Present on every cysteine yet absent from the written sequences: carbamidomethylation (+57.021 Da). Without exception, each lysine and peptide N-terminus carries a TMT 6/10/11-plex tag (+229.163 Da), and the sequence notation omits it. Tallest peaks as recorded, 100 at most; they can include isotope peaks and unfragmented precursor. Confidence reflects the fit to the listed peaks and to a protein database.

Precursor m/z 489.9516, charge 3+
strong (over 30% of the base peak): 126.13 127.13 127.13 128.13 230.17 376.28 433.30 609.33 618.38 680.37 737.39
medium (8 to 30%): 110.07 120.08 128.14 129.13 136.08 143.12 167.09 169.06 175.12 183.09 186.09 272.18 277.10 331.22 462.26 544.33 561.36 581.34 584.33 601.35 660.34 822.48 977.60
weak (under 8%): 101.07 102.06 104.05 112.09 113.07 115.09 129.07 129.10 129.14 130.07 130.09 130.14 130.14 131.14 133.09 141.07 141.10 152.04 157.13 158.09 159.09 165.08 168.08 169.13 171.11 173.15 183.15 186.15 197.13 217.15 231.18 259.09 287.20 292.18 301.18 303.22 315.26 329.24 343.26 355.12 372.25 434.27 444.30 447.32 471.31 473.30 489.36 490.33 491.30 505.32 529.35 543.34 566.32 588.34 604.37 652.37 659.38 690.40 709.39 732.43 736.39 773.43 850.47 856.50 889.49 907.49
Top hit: TMFAGLGQGK
Match confidence: 99%
Modifications: only the fixed ones
Share of listed intensity explained: 76%
Cleavages seen: 9 of 9
Source protein: ATP-dependent protease ATPase subunit HslU (hslU, Q0KF69)
Organism: Cupriavidus necator
Stretches of unproven order: none
Labelled peaks: 376.28 (y1); 433.30 (y2); 217.15 (y2^2); 561.36 (y3); 618.38 (y4); 331.22 (b1); 462.26 (b2); 609.33 (b3); 680.37 (b4); 737.39 (b5); 850.47 (b6); 907.49 (b7); 544.33 (y3-NH3); 601.35 (y4-NH3); 301.18 (y4-NH3^2); 889.49 (b7-H2O); 303.22 (a1); 434.27 (a2); 581.34 (a3); 652.37 (a4); 709.39 (a5); 822.48 (a6); 129.07 (AG internal); 143.12 (GL-CO internal); 158.09 (GQ-CO internal); 171.11 (GL internal); 186.09 (GQ internal); 101.07 (Imm-Q); 104.05 (Imm-M); 120.08 (Imm-F); 230.17 (tag ion); 126.13 (reporter); 127.13 (reporter); 127.13 (reporter); 128.13 (reporter); 128.14 (reporter); 129.13 (reporter); 129.14 (reporter); 130.14 (reporter); 130.14 (reporter); 131.14 (reporter); 231.18 (tag ion+i)

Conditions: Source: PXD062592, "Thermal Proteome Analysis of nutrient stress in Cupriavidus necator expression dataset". The sample analysed here came from Cupriavidus necator H16. The study examines how Cupriavidus necator H16 responds to nitrogen limitation, which induces PHA bioplastic production. Cells were grown 48 h in minimal gluconate medium with full or limited ammonium. They were compared by expression proteomics and by TMT-labelled thermal proteome profiling of intact cells across a heat gradient. Sample details: strain: H16; material: cells. Cleaved with trypsin. Data were collected on Q Exactive. Fragments with a clear isotope pattern were recalculated as singly charged ions.